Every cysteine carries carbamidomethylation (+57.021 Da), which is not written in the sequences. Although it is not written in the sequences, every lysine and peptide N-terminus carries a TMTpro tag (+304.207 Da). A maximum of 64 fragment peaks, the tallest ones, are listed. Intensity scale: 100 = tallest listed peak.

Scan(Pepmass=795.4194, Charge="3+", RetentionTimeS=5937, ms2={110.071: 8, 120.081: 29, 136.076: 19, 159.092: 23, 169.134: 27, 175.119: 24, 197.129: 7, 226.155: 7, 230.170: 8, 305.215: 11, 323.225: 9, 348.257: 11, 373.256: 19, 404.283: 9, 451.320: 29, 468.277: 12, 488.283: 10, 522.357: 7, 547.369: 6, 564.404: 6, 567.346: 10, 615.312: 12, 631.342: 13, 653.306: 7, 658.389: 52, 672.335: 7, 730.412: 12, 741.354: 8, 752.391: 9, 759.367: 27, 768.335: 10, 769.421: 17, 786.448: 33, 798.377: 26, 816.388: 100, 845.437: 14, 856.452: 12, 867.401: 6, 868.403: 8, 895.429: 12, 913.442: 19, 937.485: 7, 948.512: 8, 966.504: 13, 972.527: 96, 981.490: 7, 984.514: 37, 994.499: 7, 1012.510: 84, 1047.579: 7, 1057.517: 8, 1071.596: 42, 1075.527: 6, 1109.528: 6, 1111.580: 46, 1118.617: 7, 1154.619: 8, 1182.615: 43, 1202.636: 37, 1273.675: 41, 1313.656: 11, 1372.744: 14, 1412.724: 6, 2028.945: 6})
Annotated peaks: [(175.119, "y(1)"), (373.256, "y(3)"), (488.283, "y(4)"), (658.389, "y(6)"), (786.448, "y(7)"), (972.527, "y(8)"), (1071.596, "y(9)"), (1202.636, "y(10)"), (1273.675, "y(11)"), (1372.744, "y(12)"), (468.277, "b(1)"), (615.312, "b(2)"), (672.335, "b(3)"), (759.367, "b(4)"), (816.388, "b(5)"), (913.442, "b(6)"), (1012.510, "b(7)"), (1111.580, "b(8)"), (1182.615, "b(9)"), (1313.656, "b(10)"), (1412.724, "b(11)"), (769.421, "y(7)-NH3"), (741.354, "b(4)-H2O"), (752.391, "b(5)-CH4SO"), (798.377, "b(5)-H2O"), (895.429, "b(6)-H2O"), (948.512, "b(7)-CH4SO"), (994.499, "b(7)-H2O"), (1047.579, "b(8)-CH4SO"), (1118.617, "b(9)-CH4SO"), (984.514, "a(7)"), (1154.619, "a(9)"), (169.134, "internal PV-CO"), (197.129, "internal PV"), (136.076, "imm Y"), (159.092, "imm W"), (305.215, "tag ion")]
Likeliest peptide: YM(ox)GSGPVVAMVWQGLDVVR
Assignment confidence: 99%
Mods: oxidation on M2 | Elemental formula: C101[13C]7H171N25[15N]2O29S2 | Precursor error: +0.4 ppm | Intensity explained: 78% | Cleavages seen: 16 of 18 | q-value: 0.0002 | Measured neutral mass: 2383.236 Da | Order not fixed by the main ion series: G14-L15
Likely also present: VYYDETAQEIVDEFAMR, charge 3, m/z 795.05; its peaks: b(2) 567.346, y(5) 653.306, b(3) 730.412, y(6) 768.335, b(4) 845.437, y(7) 867.401, b(6) 1075.527, y(9) 1109.528

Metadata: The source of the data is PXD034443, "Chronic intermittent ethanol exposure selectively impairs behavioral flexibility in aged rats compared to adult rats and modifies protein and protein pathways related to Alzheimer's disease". Sample from Rattus norvegicus. Recorded for this sample: material: hippocampus; time: young adult (8 weeks old at start); tmt mix: ethanol gavage and water gavage rats; fraction: 14. Cleaved with trypsin. The instrument used was Q Exactive HF.